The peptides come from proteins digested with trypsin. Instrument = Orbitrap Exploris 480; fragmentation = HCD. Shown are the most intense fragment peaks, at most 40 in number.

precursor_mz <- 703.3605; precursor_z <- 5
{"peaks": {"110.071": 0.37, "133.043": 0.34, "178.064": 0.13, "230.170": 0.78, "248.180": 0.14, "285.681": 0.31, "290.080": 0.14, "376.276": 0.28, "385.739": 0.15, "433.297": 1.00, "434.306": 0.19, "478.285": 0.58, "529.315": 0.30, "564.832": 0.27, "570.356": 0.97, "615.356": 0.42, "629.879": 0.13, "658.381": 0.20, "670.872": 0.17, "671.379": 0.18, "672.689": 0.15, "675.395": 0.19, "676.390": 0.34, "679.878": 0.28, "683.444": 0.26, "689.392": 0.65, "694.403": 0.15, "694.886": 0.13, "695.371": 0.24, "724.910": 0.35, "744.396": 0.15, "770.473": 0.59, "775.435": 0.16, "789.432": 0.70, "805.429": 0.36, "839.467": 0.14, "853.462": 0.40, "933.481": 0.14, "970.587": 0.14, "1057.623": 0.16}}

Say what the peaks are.
- imm(H), 110.071
- imm(C(cam)), 133.043
- intact tag, 230.170
- y3²⁺, 285.681
- internal-C(cam)E, 290.080
- y1, 376.276
- y5²⁺, 385.739
- y2, 433.297
- b2, 478.285
- y8²⁺, 529.315
- y9²⁺, 564.832
- y3, 570.356
- y10²⁺, 615.356
- b4-H2O, 658.381
- y11-H2O²⁺, 670.872
- y11-H2O²⁺+i, 671.379
- b4, 676.390
- y11²⁺, 679.878
- y4, 683.444
- b8²⁺, 689.392
- b9²⁺, 724.910
- y12²⁺, 744.396
- y5, 770.473
- b10²⁺, 789.432
- b5, 805.429
- b11²⁺, 853.462
- b12²⁺, 933.481
- y7, 970.587
- y8, 1057.623

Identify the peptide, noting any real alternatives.
(tmt)-FTPTETNK(tmt)AEQC(cam)C(cam)EETASSISLHGK(tmt) (99%)

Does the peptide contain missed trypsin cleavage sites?
1 left uncut: after K8.

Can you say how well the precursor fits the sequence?
The error is +3.7 ppm relative to the theoretical m/z of 703.3579.

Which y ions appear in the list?
y1, y2, y3, y4, y5, y7, y8, y9, y10, y11 and y12.